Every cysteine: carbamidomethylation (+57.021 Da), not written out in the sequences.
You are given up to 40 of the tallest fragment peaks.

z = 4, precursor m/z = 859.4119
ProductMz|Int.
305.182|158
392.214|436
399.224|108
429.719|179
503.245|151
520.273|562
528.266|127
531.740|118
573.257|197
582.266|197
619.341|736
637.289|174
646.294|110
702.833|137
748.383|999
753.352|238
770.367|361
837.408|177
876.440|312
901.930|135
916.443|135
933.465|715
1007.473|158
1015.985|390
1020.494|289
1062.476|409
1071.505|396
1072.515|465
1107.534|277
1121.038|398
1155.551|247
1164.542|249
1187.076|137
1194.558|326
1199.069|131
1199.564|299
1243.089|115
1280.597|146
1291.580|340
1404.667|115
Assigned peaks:
- y(3) +SAK, 305.18
- y(4) +S, 392.21
- y(5) +Q, 520.27
- y(6) +V, 619.34
- y(7) +E, 748.38
- y(8) +Q, 876.44
- y(9) +G, 933.47
- y(10) +S, 1020.49
- y(11) +S, 1107.53
- y(12) +S, 1194.56
- y(19) 2+, 1015.99
- y(20) 2+ +I, 1072.52
- y(22) 2+ +TQ, 1187.08
- b(3) +(ac)-KDI, 399.22
- b(4) +E, 528.27
- b(6) +NQ, 770.37
- b(8) +YE, 1062.48
- b(8) 2+, 531.74
- b(9) 2+ +T, 582.27
- b(10) +Q, 1291.58
- b(10) 2+, 646.29
- b(11) +I, 1404.67
- b(11) 2+, 702.83
- b(12) 2+ +T, 753.35
- b(17) 2+, 1071.51
- b(18) 2+ +V, 1121.04
- b(19) 2+ +S, 1164.54
- y(5)-NH3, 503.25
- y(8)-H2O 2+, 429.72
- y(9)-NH3, 916.44
- y(19)-NH3 2+, 1007.47
- b(9)-H2O 2+, 573.26
- b(10)-H2O 2+, 637.29
- b(19)-H2O 2+, 1155.55
- b(20)-H2O 2+, 1199.07
- b(20)-NH3 2+, 1199.56
Peptide: (ac)-KDIENQYETQITQIEHEVSSSGQEVQSSAK
P(correct): 99%
Close rivals: none
Mass error: +1.9 ppm
Explained intensity: 95%
Backbone bonds with an ion: 19 of 29
From protein: Keratin, type I cytoskeletal 9 (KRT9, P35527)
Position in protein: 339-368
Observed mass: 3433.618 Da

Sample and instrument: The sample was obtained from Homo sapiens. Conditions of this sample: strain: A549; material: cells; treatment: TNF-alpha; extract: FLAG-TNF receptor complex pull-down, in-gel digestion; method: SILAC labelling; fraction: 7. Digestion of the proteins employed trypsin. The fragmentation method was HCD.